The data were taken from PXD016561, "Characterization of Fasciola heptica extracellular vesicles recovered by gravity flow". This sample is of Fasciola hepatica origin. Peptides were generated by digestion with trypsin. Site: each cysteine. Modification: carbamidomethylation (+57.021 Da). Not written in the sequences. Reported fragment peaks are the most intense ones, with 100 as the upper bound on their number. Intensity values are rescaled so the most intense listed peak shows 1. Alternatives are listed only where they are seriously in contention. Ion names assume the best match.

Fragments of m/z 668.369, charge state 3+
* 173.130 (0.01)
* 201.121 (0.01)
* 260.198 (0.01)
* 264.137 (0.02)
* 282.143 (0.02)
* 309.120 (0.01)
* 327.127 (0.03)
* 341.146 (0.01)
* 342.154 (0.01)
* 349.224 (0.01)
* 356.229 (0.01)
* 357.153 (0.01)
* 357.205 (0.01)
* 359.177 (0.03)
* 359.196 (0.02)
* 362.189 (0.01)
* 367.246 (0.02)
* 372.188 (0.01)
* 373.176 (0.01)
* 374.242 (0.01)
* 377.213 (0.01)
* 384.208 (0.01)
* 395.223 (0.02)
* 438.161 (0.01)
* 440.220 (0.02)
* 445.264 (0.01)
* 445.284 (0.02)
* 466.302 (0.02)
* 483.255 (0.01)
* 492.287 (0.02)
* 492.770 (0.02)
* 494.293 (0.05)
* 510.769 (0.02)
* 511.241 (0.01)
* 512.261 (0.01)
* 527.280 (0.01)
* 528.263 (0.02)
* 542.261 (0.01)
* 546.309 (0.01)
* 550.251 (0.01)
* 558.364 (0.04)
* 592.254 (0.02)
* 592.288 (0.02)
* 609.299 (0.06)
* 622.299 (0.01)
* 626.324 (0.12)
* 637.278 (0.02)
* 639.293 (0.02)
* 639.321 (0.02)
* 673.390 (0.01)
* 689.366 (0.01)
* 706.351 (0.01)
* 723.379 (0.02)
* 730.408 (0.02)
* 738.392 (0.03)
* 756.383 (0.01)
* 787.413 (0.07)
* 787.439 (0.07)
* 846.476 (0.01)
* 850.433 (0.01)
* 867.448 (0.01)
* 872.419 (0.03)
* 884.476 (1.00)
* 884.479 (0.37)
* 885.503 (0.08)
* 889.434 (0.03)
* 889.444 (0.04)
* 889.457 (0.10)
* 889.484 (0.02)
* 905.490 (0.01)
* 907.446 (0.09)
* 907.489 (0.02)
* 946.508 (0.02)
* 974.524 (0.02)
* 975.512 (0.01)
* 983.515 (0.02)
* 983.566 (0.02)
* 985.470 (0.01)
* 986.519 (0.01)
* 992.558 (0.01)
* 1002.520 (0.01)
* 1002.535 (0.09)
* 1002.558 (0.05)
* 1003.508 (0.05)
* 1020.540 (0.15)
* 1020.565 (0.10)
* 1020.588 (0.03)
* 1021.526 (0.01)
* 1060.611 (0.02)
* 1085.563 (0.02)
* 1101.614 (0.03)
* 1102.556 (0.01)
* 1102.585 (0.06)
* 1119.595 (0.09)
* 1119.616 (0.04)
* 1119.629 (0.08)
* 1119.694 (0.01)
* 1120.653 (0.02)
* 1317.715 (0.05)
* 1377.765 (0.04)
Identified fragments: y(3) +QVK (374.242); y(4) +A (445.284); y(5) +L (558.364); y(6) +D (673.390); y(7) +G (730.408); y(8) +G (787.439); y(9) +P (884.479); y(10) +V (983.566); y(10)^2+ (492.287); y(14) (1377.765); y(17)^2+ +NNQ (867.448); b(6) (626.324); b(7) +P (723.379); b(9) +PS (907.446); b(10) +I (1020.540); b(11) +V (1119.616); y(3)-H2O (356.229); b(6)-NH3 (609.299); b(7)-NH3 (706.351); b(9)-H2O (889.457); b(10)-H2O (1002.535); b(10)-NH3 (1003.508); b(11)-H2O (1101.614); b(11)-NH3 (1102.585); a(10) (992.558); int PPS-H2O (264.137); int PPS (282.143); int PGGD (327.127); int NNQ (357.153)
Candidate: VGINNQPPSIVPGGDLAQVK (prob. 99%)
Modifications: none
Molecular formula: C88H147N25O28
Bond coverage: 12 of 19